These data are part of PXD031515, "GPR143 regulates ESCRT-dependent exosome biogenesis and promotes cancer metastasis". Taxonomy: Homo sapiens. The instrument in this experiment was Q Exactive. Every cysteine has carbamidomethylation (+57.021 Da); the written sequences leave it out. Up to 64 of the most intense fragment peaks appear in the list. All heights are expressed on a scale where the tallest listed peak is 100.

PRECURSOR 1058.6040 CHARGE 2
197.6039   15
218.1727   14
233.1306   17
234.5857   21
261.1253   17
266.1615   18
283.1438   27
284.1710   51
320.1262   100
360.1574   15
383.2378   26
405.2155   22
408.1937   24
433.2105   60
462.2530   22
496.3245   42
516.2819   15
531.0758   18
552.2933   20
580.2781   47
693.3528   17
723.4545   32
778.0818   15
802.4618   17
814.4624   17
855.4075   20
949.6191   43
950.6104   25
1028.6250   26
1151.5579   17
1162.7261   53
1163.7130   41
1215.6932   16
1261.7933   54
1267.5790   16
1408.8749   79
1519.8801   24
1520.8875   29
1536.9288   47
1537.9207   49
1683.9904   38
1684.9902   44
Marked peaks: int. M[Oxidation]L-CO at 233.1306, int. M[Oxidation]L at 261.1253, y2-H2O at 266.1615, y2 at 284.1710, b3 at 320.1262, y3 at 383.2378, a4 at 405.2155, int. M[Oxidation]LF at 408.1937, b4 at 433.2105, y4 at 496.3245, b5-CH4SO at 516.2819, b5 at 580.2781, y6 at 723.4545, b7 at 855.4075, y8 at 949.6191, y8 isotope at 950.6104, y10 at 1162.7261, y10 isotope at 1163.7130, y11 at 1261.7933, y12 at 1408.8749, y13-NH3 at 1519.8801, y13-NH3 isotope at 1520.8875, y13 at 1536.9288, y13 isotope at 1537.9207, y14 at 1683.9904, y14 isotope at 1684.9902
ID: TAM[Oxidation]LFQFVNVLLQVLVHK, probability 99%
PTMs: oxidation on M3; Calculated mass: 2115.1915 Da; Precursor mass error: +0.9 ppm